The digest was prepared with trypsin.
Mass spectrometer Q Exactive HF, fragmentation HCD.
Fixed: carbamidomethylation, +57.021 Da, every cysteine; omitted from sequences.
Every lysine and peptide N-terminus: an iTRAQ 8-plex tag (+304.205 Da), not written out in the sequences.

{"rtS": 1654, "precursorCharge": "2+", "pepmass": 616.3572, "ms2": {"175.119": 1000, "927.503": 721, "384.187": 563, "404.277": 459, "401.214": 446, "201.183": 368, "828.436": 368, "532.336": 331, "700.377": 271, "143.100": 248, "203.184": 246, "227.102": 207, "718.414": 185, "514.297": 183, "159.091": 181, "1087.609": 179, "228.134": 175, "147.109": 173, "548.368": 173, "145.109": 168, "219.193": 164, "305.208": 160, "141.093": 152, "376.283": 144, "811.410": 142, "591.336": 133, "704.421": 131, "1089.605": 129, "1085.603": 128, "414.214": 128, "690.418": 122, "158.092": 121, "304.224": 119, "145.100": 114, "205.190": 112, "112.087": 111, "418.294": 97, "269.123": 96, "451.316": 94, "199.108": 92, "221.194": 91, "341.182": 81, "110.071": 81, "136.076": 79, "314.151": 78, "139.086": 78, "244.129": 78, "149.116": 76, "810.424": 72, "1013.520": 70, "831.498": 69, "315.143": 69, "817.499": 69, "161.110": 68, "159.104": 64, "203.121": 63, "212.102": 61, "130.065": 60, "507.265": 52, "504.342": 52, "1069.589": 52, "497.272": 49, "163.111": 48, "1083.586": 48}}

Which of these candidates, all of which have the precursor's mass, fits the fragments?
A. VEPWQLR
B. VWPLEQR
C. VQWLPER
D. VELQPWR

The answer is C. Matched b and y fragment ions: 3 for A, 3 for B, 9 for C and 3 for D.

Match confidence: 0.99
Fragment annotation:
| m/z | ion |
|---|---|
| 112.087 | imm(R-NH3) |
| 158.092 | y1-NH3 |
| 159.091 | imm(W) |
| 175.119 | y1 |
| 199.108 | internal PE-CO |
| 227.102 | internal PE |
| 315.143 | internal QW |
| 376.283 | a1 |
| 384.187 | y3-NH3 |
| 401.214 | y3 |
| 404.277 | b1 |
| 497.272 | y4-NH3 |
| 504.342 | a2 |
| 514.297 | y4 |
| 532.336 | b2 |
| 690.418 | a3 |
| 700.377 | y5 |
| 718.414 | b3 |
| 810.424 | y6-H2O |
| 811.410 | y6-NH3 |
| 828.436 | y6 |
| 831.498 | b4 |